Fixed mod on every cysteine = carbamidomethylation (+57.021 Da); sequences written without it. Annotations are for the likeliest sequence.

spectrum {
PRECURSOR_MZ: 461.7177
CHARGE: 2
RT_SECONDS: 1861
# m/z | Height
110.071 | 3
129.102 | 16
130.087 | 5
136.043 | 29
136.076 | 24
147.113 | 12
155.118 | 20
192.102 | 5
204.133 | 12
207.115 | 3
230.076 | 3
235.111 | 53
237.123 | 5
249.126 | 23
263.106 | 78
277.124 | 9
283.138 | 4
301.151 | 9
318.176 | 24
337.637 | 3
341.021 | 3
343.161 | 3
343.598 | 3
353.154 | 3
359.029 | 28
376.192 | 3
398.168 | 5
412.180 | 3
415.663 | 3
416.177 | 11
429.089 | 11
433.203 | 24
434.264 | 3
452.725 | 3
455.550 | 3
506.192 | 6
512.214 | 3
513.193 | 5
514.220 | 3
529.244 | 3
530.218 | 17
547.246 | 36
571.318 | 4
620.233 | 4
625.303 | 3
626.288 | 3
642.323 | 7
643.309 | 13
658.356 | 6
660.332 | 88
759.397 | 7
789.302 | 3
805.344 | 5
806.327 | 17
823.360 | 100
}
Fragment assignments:
147.113 y1
204.133 y2
318.176 y3
433.203 y4
547.246 y5
660.332 y6
823.360 y7
412.180 y7^2+
263.106 b2
376.192 b3
129.102 y1-H2O
130.087 y1-NH3
301.151 y3-NH3
416.177 y4-NH3
530.218 y5-NH3
642.323 y6-H2O
643.309 y6-NH3
805.344 y7-H2O
806.327 y7-NH3
235.111 a2
230.076 int(ND)
249.126 int(M(diox)L-CO)
277.124 int(M(diox)L)
343.161 int(LND)
506.192 int(M(diox)LND)
Rank 1: VM(diox)LNDNGK, highly likely, 90%
Elemental formula: C36H63N11O15S; Precursor mass error: -1.9 ppm; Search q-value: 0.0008; Protein: Mitochondrial inner membrane m-AAA protease component YTA12 (YTA12, P40341); Residues: 234-241; Taxon: Saccharomyces cerevisiae

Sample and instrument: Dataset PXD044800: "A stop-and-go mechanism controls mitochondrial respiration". organism=Saccharomyces cerevisiae. The sample: material: mitochondria. The protease here was trypsin. Note that the instrument was Orbitrap Exploris 480.